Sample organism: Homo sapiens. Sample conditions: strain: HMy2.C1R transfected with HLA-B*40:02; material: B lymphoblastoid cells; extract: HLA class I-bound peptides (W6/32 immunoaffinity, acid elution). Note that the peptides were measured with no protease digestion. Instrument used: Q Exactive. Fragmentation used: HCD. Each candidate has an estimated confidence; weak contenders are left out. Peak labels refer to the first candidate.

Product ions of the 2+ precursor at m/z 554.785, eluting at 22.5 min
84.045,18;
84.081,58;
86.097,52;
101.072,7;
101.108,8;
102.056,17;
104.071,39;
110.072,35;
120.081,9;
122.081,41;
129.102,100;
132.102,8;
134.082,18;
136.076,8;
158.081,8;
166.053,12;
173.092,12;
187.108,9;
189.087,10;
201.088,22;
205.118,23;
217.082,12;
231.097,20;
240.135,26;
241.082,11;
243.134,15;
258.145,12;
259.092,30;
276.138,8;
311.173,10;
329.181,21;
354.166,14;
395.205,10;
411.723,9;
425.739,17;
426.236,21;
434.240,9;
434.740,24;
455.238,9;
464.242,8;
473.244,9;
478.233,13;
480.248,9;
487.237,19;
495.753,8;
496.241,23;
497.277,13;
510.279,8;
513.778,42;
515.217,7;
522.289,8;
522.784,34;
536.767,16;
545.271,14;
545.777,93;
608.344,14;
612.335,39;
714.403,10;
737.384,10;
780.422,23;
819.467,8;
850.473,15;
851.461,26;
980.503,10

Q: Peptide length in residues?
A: Number of residues: 9.

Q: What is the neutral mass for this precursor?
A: With 1.00728 as the proton mass, (m/z − 1.00728) × 2 = 1107.555 Da.

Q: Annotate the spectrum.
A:
205.118: y2
480.248: y4
608.344: y5
737.384: y6
850.473: y7
425.739: y7 2+
259.092: b2
496.241: b8 2+
187.108: y2-H2O
241.082: b2-H2O
354.166: b3-H2O
487.237: b8-H2O 2+
102.056: a1
231.097: a2
522.784: prec-CH4SO 2+
545.777: prec-H2O 2+
84.045: immonium E-H2O
84.081: immonium K-NH3
86.097: immonium L/I
101.108: immonium K

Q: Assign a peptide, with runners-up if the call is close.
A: EELEKM[Oxidation]KSV (prob. 99%)
Probably co-isolated: KEAPAPPKAEA (2+), giving b2 258.145, b3 329.181, b4 426.236, y6 612.335, y8 780.422, b8 819.467, y9 851.461, y10 980.503